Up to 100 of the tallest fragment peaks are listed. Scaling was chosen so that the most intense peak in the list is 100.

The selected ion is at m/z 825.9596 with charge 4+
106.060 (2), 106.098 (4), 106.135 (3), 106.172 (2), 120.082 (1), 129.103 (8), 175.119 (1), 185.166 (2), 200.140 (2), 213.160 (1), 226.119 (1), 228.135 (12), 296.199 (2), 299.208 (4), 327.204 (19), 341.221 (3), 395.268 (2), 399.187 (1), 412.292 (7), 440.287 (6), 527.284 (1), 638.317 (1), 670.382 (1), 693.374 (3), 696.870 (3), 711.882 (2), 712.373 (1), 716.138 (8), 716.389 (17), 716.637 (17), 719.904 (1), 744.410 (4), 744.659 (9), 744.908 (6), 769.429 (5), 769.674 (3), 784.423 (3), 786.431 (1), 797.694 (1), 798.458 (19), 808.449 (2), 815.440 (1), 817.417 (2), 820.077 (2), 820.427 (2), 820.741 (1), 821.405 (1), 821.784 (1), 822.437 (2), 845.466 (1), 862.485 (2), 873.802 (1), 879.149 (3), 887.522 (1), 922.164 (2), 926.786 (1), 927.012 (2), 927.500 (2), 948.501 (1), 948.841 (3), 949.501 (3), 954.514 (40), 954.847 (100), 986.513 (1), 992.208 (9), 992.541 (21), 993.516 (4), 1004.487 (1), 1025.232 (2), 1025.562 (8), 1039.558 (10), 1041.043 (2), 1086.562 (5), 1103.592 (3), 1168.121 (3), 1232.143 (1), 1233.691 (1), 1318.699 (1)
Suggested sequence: GGIVLPETAKEKPQEGEVVAVGPGRLLENGTR
Probability: 0.90
Mods: none
Elemental formula: C143H242N42O47
Bond coverage: 13 of 31
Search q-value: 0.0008
From protein: Co-chaperonin GroES (groES, A0A1M6E6F8)
Position in protein: 23-54
Observed mass: 3299.809 Da
Residues whose order the peaks leave open: G1-I3, E11-K12, P13-Q14, G16-V19, A20-T31
Fragment matches: 175.119 is y1, 670.382 is y13++, 862.485 is y17++, 927.012 is y18++, 1039.558 is y20++, 693.374 is y20+++, 1168.121 is y22++, 821.784 is y23+++, 845.466 is y24+++, 879.149 is y25+++, 922.164 is y26+++, 954.514 is y27+++, 992.208 is y28+++, 1025.232 is y29+++, 228.135 is b3, 327.204 is b4, 440.287 is b5, 200.140 is a3, 299.208 is a4, 412.292 is a5, 399.187 is internal-PETA, 527.284 is internal-PETAK, 954.847 is y27+++ iso1, 992.541 is y28+++ iso1

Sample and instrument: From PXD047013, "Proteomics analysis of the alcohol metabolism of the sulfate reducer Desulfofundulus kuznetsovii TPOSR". The sample analysed here came from Desulfofundulus sp. TPOSR. Enzyme used for proteolysis: trypsin. For these measurements the instrument was Orbitrap Exploris 480 and fragmentation was done by HCD.